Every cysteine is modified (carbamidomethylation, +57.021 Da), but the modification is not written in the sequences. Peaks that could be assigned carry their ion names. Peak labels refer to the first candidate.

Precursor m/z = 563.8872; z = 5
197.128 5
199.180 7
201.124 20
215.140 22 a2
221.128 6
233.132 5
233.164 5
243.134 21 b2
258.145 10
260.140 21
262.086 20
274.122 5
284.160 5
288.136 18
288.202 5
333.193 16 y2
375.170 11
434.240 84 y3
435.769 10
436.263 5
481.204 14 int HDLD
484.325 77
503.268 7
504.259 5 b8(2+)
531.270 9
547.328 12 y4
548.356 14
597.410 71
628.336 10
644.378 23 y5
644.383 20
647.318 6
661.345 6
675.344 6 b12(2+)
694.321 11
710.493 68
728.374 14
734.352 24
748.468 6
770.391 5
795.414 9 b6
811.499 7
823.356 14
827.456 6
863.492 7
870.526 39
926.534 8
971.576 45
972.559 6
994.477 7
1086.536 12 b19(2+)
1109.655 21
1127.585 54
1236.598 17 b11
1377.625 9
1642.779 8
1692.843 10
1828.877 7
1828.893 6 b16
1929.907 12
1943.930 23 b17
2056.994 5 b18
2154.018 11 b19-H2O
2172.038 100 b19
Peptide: IETWHKPDTGALENVHDLDPITWK
Certainty: confident, 99%
Lower-ranked matches: none
Molecular formula: C128H191N33O39; Precursor mass error: +0.7 ppm; Intensity explained: 33%; Bond coverage: 12 of 23; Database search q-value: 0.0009; Source protein: Phosphatidylinositol transfer protein beta isoform (pitpnb, F1QRW4); Species: Danio rerio

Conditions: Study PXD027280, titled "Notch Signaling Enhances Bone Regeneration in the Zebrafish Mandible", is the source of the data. Derived from Danio rerio. Experimental condition: material: regenerating mandible tissue. The proteins were cleaved with trypsin. Data acquired on Q Exactive HF. Peaks come from MaxQuant's processed lists, in which most multiply charged fragments are given as 1+.